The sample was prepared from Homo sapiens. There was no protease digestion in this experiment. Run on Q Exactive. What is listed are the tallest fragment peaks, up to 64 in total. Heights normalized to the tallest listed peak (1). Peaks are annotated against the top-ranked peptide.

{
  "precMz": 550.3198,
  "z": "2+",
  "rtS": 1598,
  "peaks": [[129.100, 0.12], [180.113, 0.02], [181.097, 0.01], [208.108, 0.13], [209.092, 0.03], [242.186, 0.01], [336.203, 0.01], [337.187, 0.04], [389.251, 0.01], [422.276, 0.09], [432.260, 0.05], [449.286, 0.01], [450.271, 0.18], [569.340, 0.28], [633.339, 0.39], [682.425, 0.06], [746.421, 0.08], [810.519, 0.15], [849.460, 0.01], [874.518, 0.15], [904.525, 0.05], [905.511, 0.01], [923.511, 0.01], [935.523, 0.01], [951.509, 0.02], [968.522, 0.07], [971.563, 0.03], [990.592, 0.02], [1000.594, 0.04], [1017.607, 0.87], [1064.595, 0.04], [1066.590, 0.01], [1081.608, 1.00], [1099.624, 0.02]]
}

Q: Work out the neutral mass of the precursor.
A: From (m/z − 1.00728) × 2 we get 1098.625 Da.

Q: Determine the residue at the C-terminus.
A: Leucine or isoleucine, L/I.

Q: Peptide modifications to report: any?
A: Yes, record oxidation on M6.

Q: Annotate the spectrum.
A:
y3 +RTL: 389.251
y5 +PM(ox): 633.339
y6 +L: 746.421
y7 +K: 874.518
y8 +P: 971.563
b8: 968.522
y5-CH4SO: 569.340
y6-CH4SO: 682.425
y7-CH4SO: 810.519
b2-H2O: 208.108
b2-NH3: 209.092
b3-H2O: 336.203
b3-NH3: 337.187
b4-H2O: 449.286
b4-NH3: 450.271
b8-NH3: 951.509
parent: 1099.624

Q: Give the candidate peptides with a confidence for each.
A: QPKLPM(ox)RTL - firm

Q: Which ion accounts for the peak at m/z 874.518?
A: Ion: y7. m/z: 874.518. Corresponds to the last 7 residues (KLPMRTL), charge 1+.